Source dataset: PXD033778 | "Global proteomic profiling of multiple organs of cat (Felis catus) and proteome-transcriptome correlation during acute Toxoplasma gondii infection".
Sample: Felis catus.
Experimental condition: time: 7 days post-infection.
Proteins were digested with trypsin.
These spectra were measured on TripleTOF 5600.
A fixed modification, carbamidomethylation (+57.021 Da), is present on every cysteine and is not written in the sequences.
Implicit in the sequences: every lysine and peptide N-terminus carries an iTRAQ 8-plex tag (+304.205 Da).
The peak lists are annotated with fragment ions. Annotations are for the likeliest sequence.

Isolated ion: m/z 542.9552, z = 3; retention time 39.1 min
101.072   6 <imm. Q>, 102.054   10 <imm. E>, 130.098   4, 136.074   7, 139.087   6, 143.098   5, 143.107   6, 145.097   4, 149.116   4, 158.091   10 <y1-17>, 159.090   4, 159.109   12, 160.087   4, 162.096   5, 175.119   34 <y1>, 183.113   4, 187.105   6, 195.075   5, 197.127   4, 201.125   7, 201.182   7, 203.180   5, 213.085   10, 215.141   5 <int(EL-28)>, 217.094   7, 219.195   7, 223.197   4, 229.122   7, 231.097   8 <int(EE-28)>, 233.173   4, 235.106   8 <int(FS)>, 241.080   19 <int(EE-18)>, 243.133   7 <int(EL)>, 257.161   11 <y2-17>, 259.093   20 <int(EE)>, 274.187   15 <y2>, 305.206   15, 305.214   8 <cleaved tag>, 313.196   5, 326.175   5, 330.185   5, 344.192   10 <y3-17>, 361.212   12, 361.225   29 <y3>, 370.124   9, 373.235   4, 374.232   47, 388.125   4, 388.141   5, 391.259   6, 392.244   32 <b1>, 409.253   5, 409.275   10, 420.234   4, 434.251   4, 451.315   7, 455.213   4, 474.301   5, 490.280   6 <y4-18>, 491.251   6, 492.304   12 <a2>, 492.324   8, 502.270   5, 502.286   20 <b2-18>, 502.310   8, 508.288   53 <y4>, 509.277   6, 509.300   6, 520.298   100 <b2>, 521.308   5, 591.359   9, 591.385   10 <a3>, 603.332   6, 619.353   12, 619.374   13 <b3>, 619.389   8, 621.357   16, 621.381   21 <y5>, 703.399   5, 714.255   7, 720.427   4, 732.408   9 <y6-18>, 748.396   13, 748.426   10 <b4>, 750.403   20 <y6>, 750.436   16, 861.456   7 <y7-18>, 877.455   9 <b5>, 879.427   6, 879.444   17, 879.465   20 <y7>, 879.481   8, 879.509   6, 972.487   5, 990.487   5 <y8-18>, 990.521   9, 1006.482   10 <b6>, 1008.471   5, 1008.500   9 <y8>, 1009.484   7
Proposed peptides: {"SQVEEELFSVR": "99%"}
Modified residues: only the fixed ones | Formula: C64[13C]7H115N18[15N]O24 | Theoretical neutral mass: 1625.8568 Da | Intensity explained: 53% | Backbone bonds with an ion: 10 of 10 | Organism: Felis catus | Measured neutral mass: 1625.844 Da